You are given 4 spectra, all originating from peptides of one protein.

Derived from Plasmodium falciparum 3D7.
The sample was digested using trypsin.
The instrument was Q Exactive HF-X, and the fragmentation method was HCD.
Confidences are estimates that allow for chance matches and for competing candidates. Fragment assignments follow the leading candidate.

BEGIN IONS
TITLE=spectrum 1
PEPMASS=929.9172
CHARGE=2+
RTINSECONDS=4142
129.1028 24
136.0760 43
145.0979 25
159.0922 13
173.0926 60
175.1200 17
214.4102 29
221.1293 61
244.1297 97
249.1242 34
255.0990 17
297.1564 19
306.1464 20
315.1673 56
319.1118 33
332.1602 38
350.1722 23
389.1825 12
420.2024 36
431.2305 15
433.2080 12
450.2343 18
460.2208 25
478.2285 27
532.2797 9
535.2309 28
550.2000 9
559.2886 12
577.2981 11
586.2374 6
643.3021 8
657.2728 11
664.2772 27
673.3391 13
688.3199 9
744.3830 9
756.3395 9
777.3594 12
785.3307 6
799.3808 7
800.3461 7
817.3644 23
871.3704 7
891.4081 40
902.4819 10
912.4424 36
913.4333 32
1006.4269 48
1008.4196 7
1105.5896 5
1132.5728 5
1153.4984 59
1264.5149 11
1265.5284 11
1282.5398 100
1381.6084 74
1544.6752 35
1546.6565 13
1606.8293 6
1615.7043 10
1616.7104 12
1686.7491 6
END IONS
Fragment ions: 136.08 immonium Y | 145.10 a2 | 173.09 b2 | 175.12 y1 | 244.13 b3 | 297.16 b4-H2O | 306.15 AAY internal | 315.17 b4 | 420.20 y3 | 450.23 a5 | 460.22 b5-H2O | 478.23 b5 | 535.23 y4 | 559.29 b6-H2O | 577.30 b6 | 664.28 y5 | 777.36 y6 | 891.41 y7 | 1006.43 y8 | 1153.50 y9 | 1282.54 y10 | 1381.61 y11 | 1544.68 y12 | 1615.70 y13 | 1616.71 y13 isotope | 1686.75 y14
ID: TAAAYVEFDNIEDMNR - 99%

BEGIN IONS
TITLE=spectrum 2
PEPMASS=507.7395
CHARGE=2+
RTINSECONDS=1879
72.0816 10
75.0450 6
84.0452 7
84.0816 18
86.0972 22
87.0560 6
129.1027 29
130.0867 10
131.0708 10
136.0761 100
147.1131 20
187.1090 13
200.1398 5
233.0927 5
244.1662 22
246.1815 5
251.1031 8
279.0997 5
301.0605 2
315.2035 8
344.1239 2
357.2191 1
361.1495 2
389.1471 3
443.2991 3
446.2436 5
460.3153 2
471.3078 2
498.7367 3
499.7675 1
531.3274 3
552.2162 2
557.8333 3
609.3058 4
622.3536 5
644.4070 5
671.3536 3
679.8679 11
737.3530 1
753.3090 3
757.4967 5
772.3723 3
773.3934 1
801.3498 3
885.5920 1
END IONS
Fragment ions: 84.05 immonium Q-NH3 | 84.08 immonium K-NH3 | 87.06 immonium N | 129.10 y1-H2O | 130.09 y1-NH3 | 136.08 immonium Y | 147.11 y1 | 244.17 y2 | 315.20 y3 | 389.15 b3-NH3 | 446.24 y4 | 498.74 precursor-H2O 2+ | 609.31 y5 | 753.31 b6-H2O | 772.37 y6
ID: QNYYMAPK - 99%

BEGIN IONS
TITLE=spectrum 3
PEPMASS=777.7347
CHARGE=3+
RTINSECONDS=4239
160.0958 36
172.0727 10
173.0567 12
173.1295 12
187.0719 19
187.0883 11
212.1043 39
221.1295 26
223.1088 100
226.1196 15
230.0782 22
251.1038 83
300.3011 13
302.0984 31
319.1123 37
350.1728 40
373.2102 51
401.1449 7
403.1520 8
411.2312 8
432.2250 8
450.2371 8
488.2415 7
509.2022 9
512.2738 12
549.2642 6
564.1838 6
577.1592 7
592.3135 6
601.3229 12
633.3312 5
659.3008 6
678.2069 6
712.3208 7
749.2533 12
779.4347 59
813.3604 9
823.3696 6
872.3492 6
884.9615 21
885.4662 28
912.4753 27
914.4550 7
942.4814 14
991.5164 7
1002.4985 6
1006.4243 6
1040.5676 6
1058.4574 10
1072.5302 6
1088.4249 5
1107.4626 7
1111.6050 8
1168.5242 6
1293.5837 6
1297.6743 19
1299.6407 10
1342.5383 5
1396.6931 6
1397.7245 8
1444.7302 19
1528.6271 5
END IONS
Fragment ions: 187.07 GE internal | 212.10 NP internal | 223.11 a2 | 251.10 b2 | 350.17 b3 | 373.21 y3 | 432.23 NIFG internal | 488.24 y4 | 512.27 y9-NH3 2+ | 601.32 y5 | 884.96 y16 2+ | 885.47 y16 2+ isotope | 912.48 y8 | 991.52 y18 2+ | 1040.57 y9 | 1111.61 y10 | 1297.67 y12 | 1444.73 y13
ID: SYVVNPNIFGEAKPVDIDPEK - 99%

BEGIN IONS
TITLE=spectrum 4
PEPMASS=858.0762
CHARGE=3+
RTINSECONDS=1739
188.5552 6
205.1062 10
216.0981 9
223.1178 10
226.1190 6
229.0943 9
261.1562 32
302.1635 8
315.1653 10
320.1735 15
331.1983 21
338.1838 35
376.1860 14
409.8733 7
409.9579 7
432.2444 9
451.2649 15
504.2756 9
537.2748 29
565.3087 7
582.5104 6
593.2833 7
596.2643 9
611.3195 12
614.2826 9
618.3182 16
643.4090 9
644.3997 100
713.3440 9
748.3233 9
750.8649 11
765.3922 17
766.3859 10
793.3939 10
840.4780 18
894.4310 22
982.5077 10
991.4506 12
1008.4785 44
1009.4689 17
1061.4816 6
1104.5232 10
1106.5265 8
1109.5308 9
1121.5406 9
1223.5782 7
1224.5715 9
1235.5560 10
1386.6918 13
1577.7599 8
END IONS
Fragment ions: 216.10 NT internal | 229.09 NN internal | 261.16 y2 | 320.17 b3-H2O | 338.18 b3 | 376.19 y3 | 451.26 b4 | 504.28 y4 | 565.31 b5 | 618.32 y5 | 765.39 y6 | 793.39 b7 | 894.43 b8 | 991.45 y8-NH3 | 1008.48 y8 | 1061.48 y18 2+ | 1104.52 y9-NH3 | 1109.53 b10 | 1121.54 y9 | 1223.58 b11 | 1224.57 b11 isotope | 1577.76 y13
ID: LSHLNNNTTNNNNINEFNKDNK - 99%

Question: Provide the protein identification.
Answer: RNA-binding protein, putative (PF3D7_1110400, Q8IIQ7).

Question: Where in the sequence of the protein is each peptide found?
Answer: QNYYMAPK (133-140), TAAAYVEFDNIEDMNR (187-202), SYVVNPNIFGEAKPVDIDPEK (442-462), LSHLNNNTTNNNNINEFNKDNK (520-541).

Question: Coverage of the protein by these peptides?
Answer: 67 of 1483 residues; coverage 5%.